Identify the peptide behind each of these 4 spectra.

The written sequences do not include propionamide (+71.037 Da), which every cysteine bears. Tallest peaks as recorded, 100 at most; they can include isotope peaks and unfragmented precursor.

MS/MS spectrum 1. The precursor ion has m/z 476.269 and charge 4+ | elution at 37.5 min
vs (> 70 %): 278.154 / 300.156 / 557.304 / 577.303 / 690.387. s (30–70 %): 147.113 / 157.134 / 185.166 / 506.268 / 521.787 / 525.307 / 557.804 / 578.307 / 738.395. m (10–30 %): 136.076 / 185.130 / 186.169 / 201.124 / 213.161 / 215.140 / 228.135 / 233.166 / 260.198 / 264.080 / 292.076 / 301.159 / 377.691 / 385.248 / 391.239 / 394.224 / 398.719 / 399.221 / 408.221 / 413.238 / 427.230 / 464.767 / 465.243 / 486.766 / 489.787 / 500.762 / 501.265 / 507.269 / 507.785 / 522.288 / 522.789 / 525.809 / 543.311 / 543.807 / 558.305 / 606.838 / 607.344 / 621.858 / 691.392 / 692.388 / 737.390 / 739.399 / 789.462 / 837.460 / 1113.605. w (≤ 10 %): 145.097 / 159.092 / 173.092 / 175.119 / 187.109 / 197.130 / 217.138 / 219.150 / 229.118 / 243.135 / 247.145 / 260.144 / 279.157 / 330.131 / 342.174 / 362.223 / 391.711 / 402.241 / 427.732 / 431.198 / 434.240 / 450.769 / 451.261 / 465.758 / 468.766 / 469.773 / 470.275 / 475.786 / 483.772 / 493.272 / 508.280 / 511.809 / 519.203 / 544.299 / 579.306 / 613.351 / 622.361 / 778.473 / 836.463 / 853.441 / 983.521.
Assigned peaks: 147.113 (y1 +K), 278.154 (y2 +M), 391.239 (y3 +I), 506.268 (y4 +D), 577.303 (y5 +A), 690.387 (y6 +L), 789.462 (y7 +V), 408.221 (b6^2), 464.767 (b7^2 +L), 493.272 (b8^2 +G), 521.787 (b9^2 +G), 1113.605 (b10 +A), 557.304 (b10^2), 606.838 (b11^2 +V), 260.144 (y2-H2O), 228.135 (int(LGG)), 300.156 (int(LAD)), 413.238 (int(LADI)), 431.198 (int(ADIM)), 507.269 (int(M[Oxidation]VFL)), 279.157 (y2 13C), 301.159 (int(LAD) 13C), 522.288 (b9^2 13C), 522.789 (b9^2 13C2), 557.804 (b10^2 13C), 558.305 (b10^2 13C2), 578.307 (y5 13C), 579.306 (y5 13C2), 607.344 (b11^2 13C), 691.392 (y6 13C)
Rank 1: RKHM[Oxidation]VFLGGAVLADIMK - confident
Share of listed intensity explained: 51%
Protein's organism: Homo sapiens

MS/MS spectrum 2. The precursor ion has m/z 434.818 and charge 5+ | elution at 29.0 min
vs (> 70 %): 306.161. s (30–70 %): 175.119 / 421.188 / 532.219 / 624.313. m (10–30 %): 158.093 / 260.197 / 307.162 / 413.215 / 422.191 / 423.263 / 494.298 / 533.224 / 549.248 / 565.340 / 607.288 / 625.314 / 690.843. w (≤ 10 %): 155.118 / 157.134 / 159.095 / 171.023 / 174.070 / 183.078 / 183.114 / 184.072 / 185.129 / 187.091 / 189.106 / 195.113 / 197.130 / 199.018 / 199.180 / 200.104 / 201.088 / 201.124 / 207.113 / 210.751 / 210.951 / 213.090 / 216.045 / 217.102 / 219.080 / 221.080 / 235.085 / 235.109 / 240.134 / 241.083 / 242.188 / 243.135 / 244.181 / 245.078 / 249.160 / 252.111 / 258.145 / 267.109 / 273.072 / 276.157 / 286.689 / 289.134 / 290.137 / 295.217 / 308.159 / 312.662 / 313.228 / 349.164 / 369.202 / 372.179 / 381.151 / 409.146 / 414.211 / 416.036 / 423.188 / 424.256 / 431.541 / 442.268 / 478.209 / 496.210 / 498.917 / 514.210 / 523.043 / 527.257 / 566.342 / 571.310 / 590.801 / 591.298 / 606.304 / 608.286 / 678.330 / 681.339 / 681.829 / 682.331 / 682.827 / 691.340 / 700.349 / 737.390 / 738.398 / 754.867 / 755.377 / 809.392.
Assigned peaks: 175.119 (y1 +R), 306.161 (y2 +M), 421.188 (y3 +D), 549.248 (y4 +Q), 313.228 (b3 +KAL), 442.268 (b4 +E), 571.310 (b5 +E), 700.349 (b6 +E), 590.801 (b10^2), 690.843 (b12^2 +EA), 754.867 (b13^2 +Q), 158.093 (y1-NH3), 289.134 (y2-NH3), 532.219 (y4-NH3), 183.114 (b2-NH3), 295.217 (b3-H2O), 424.256 (b4-H2O), 681.829 (b12-H2O^2), 157.134 (int(AL-CO)), 183.078 (int(EA-H2O)), 185.129 (int(AL)), 200.104 (int(AQ)), 201.088 (int(EA)), 243.135 (int(LE)), 252.111 (int(NH)), 267.109 (int(HE)), 372.179 (int(LEE)), 381.151 (int(NHE)), 159.095 (y1-NH3 13C), 290.137 (y2-NH3 13C), 307.162 (y2 13C), 422.191 (y3 13C), 533.224 (y4-NH3 13C), 591.298 (b10^2 13C), 682.331 (b12-H2O^2 13C), 682.827 (b12-H2O^2 13C2), 691.340 (b12^2 13C)
Rank 1: KALEEETKNHEAQIQDMR - confident
Share of listed intensity explained: 49%
Protein's organism: Homo sapiens

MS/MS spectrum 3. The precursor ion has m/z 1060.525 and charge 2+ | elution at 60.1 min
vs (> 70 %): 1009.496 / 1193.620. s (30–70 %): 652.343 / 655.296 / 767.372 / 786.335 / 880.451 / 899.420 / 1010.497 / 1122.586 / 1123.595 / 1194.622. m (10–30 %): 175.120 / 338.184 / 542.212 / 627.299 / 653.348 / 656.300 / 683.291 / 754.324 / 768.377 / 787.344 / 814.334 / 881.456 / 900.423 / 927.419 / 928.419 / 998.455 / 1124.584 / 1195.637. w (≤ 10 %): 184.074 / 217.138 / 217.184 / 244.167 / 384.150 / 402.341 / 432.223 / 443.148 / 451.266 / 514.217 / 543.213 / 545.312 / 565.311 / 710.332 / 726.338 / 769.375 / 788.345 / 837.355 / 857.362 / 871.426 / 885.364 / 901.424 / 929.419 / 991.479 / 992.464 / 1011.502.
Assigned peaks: 175.120 (y1 +R), 338.184 (y2 +Y), 1009.496 (y8), 1122.586 (y9 +I), 1193.620 (y10 +A), 927.419 (b8), 998.455 (b9 +A), 991.479 (y8-H2O), 992.464 (y8-NH3), 710.332 (y12-NH3^2), 928.419 (b8 13C), 929.419 (b8 13C2), 1010.497 (y8 13C), 1011.502 (y8 13C2), 1123.595 (y9 13C), 1194.622 (y10 13C)
Rank 1: NDANRLQDAIAKVEDEYR - fairly confident
Share of listed intensity explained: 43%
Protein's organism: Homo sapiens

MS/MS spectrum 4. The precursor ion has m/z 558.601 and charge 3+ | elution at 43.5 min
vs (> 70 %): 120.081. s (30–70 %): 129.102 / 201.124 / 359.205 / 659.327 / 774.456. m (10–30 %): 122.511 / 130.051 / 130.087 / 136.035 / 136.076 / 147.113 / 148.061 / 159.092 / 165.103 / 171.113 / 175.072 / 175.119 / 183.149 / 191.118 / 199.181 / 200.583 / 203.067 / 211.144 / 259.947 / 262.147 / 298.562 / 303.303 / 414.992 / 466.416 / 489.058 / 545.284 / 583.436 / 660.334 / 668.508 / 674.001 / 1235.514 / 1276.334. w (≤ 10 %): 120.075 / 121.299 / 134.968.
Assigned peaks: 175.119 (y1 +R), 359.205 (y3 +PS), 545.284 (y4 +W), 659.327 (y5 +N), 203.067 (b2 +DS), 175.072 (a2), 159.092 (imm. W), 660.334 (y5 13C)
Rank 1: DSEGDTPSLINWPSR - fairly confident
Share of listed intensity explained: 26%
Protein's organism: Homo sapiens

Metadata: The sample originates from Homo sapiens. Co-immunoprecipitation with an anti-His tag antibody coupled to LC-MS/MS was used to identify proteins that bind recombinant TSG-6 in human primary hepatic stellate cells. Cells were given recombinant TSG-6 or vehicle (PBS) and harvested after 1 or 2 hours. Sample details: material: primary hepatic stellate cells; treatment: vehicle (PBS); time: 1 h; extract: anti-His tag co-immunoprecipitation. Digestion enzyme: trypsin. Setup: Orbitrap Fusion, HCD.